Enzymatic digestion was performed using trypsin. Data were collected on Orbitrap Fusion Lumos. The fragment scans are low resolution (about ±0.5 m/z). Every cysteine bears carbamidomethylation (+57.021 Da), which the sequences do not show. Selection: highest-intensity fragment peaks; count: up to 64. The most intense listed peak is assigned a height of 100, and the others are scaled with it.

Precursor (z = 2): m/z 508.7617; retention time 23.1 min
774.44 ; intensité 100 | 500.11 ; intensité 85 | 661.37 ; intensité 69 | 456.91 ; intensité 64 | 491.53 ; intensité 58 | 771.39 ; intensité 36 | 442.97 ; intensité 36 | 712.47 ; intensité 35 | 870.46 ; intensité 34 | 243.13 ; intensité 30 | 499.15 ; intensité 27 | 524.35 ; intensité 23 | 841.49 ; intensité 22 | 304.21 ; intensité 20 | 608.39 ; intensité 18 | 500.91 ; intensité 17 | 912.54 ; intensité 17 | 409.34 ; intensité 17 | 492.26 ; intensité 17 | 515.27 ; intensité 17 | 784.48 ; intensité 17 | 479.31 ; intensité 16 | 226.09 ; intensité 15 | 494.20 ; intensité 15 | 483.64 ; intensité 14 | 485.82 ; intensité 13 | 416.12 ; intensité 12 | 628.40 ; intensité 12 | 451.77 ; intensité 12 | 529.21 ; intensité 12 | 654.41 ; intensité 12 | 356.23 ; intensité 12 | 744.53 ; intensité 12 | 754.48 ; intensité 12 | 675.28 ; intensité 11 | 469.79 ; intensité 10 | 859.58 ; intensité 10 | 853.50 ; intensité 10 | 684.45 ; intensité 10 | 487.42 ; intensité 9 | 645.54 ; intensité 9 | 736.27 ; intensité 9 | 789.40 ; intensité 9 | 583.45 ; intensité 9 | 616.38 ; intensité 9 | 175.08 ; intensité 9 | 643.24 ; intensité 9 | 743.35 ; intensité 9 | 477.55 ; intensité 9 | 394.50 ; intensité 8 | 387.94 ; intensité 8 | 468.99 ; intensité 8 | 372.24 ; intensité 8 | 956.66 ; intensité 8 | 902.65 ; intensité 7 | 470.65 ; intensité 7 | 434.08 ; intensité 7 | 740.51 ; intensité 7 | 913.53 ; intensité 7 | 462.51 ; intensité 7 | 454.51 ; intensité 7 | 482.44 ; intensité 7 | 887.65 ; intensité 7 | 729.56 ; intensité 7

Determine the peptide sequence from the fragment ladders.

At charge 2+, a precursor m/z of 508.7617 gives a neutral mass of 1015.509 Da.

y series | from C-terminus | start H2O + H+ (19.018):
y ion 409.34: +390.32 = a gap of unknown composition
y ion 524.35: +115.01 = D
y ion 661.37: +137.02 = H
y ion 774.44: +113.07 = L/I
y ion 902.65: +128.21 = K/Q
From the last y ion up to MH+: 113.87 = N

b-ion ladder, read starting at the N-terminus, from a single proton (1.007):
b2 243.13: +242.12 = a gap consistent with E + L/I, or K/Q + N
b3 356.23: +113.10 = L/I
b5 608.39: +252.16 = a gap consistent with D + H
b6 771.39: +163.00 = Y
b7 870.46: +99.07 = V
From the last b ion to the whole peptide (MH+ - H2O): 128.05 = K/Q

Peptide match NQLHDYVK; calc. mass 1015.509 Da. Note that the steps do not separate L from I or K from Q.

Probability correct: 99%
Peak identities:
* 409.34 = y3 +YVK
* 524.35 = y4 +D
* 661.37 = y5 +H
* 774.44 = y6 +L
* 387.94 = y6 2+
* 902.65 = y7 +Q
* 451.77 = y7 2+
* 243.13 = b2 +NQ
* 356.23 = b3 +L
* 608.39 = b5 +HD
* 771.39 = b6 +Y
* 870.46 = b7 +V
* 442.97 = y7-H2O 2+
* 226.09 = b2-NH3
* 853.50 = b7-NH3
* 743.35 = a6
* 500.11 = parent-H2O 2+